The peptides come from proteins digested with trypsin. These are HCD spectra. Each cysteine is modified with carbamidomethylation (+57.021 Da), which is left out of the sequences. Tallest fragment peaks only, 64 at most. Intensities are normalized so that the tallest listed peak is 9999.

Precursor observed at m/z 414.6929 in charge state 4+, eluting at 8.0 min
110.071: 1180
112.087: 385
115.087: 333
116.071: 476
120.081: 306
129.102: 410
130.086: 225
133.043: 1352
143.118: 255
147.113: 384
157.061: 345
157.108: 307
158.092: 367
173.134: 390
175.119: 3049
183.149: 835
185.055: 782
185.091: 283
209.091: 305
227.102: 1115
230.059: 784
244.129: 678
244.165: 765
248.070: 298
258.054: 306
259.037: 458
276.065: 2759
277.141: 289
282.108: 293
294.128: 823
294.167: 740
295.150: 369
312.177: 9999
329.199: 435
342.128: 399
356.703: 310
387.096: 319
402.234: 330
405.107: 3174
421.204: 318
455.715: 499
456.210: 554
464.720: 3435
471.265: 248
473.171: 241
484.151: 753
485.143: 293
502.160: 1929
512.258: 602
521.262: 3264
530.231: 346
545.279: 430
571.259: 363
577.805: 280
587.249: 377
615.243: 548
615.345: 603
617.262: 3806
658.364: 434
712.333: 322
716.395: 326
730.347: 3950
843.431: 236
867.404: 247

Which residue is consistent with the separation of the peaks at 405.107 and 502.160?
The gap equals 97.053 and corresponds to proline (P), which has a residue mass of 97.053.

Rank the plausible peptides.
{"CDEPILSNRSGDHR": "99%"}

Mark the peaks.
175.119 is y1; 312.177 is y2; 571.259 is y5; 421.204 is y7 2+; 464.720 is y8 2+; 521.262 is y9 2+; 577.805 is y10 2+; 276.065 is b2; 405.107 is b3; 502.160 is b4; 615.243 is b5; 157.108 is y1-H2O; 158.092 is y1-NH3; 294.167 is y2-H2O; 295.150 is y2-NH3; 455.715 is y8-H2O 2+; 456.210 is y8-NH3 2+; 512.258 is y9-H2O 2+; 258.054 is b2-H2O; 387.096 is b3-H2O; 484.151 is b4-H2O; 133.043 is a1; 248.070 is a2; 587.249 is a5; 209.091 is internal EP-H2O; 227.102 is internal EP; 342.128 is internal DEP; 471.265 is internal LSNR; 110.071 is immonium H; 112.087 is immonium R-NH3

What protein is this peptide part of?
Phosphatidylethanolamine-binding protein 1 (PEBP1, P30086), residues 133 to 146.

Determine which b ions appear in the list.
b2, b3, b4 and b5.

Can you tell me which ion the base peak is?
Peak at m/z 312.177, assigned y2: the last 2 residues (HR), charge 1+.